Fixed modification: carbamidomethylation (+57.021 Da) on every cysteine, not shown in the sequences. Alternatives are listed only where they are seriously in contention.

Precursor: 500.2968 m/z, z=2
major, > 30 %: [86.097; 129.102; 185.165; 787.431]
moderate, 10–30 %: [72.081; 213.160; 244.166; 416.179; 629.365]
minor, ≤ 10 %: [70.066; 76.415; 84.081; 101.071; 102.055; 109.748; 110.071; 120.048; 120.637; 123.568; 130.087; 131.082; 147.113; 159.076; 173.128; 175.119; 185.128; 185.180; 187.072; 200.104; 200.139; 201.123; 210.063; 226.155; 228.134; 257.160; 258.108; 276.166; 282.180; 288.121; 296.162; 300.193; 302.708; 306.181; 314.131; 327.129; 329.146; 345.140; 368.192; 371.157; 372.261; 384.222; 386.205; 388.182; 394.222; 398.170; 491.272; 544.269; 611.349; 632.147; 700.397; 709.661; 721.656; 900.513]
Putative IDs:
1. VISAEGAKPK - confident
Modifications: none | Monoisotopic mass: 998.5760 Da | Precursor mass error: +3.0 ppm | Bond coverage: 7 of 9 | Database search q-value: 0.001 | Taxon: Caenorhabditis elegans
What each peak is:
| m/z | ion |
|---|---|
| 185.165 | a2+ |
| 86.097 | immonium L/I |
| 787.431 | y8+ |
| 129.102 | y1-H2O+ |
| 213.160 | b2+ |
| 72.081 | immonium V |
| 244.166 | y2+ |
| 629.365 | y6+ |
| 700.397 | y7+ |
| 159.076 | internal SA |
| 147.113 | y1+ |
| 200.139 | internal AK |
| 131.082 | internal SA-CO |
| 372.261 | y3+ |
| 84.081 | immonium K-NH3 |
| 258.108 | internal AEG |
| 201.123 | internal IS |
| 345.140 | internal SAEG |
| 300.193 | b3+ |
| 257.160 | internal GAK |
| 282.180 | b3-H2O+ |
| 288.121 | internal SAE |
| 226.155 | y2-H2O+ |
| 130.087 | y1-NH3+ |
| 386.205 | internal EGAK |
| 900.513 | y9+ |
| 187.072 | internal EG |
| 173.128 | internal IS-CO |
| 329.146 | internal AEGA |
| 306.181 | y6-H2O++ |
| 70.066 | immonium P |
| 394.222 | y8++ |
| 611.349 | y6-H2O+ |
| 102.055 | immonium E |

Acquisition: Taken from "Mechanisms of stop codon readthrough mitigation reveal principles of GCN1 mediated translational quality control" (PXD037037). The study covers Caenorhabditis elegans and Homo sapiens. The digesting enzyme was trypsin. Spectra were recorded on Q Exactive HF using HCD fragmentation.